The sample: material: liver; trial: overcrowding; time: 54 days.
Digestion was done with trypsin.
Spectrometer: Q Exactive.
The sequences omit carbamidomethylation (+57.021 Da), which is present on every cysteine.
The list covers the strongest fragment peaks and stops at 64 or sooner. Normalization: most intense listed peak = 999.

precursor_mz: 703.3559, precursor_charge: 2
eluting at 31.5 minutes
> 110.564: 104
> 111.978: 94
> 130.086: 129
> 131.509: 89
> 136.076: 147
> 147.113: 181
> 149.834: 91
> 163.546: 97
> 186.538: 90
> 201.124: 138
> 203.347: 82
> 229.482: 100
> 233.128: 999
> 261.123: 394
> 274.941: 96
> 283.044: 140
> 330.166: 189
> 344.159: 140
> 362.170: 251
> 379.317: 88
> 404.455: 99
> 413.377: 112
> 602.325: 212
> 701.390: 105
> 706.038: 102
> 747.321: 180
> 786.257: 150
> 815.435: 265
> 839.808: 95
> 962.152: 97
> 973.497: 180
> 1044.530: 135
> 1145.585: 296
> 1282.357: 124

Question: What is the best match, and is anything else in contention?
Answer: PYTASANVNNNLK
Probability: 0.99

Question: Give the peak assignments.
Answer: 147.113 = y1 +K, 602.325 = y5, 701.390 = y6 +V, 815.435 = y7 +N, 973.497 = y9 +SA, 1044.530 = y10 +A, 1145.585 = y11 +T, 261.123 = b2 +PY, 362.170 = b3 +T, 130.086 = y1-NH3, 344.159 = b3-H2O, 233.128 = a2, 136.076 = immonium Y

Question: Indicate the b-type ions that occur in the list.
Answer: b2 and b3.

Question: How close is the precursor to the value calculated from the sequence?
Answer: The computed m/z is 703.3571; the error is therefore -1.8 ppm.

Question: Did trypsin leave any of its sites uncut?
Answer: Missed cleavages: none.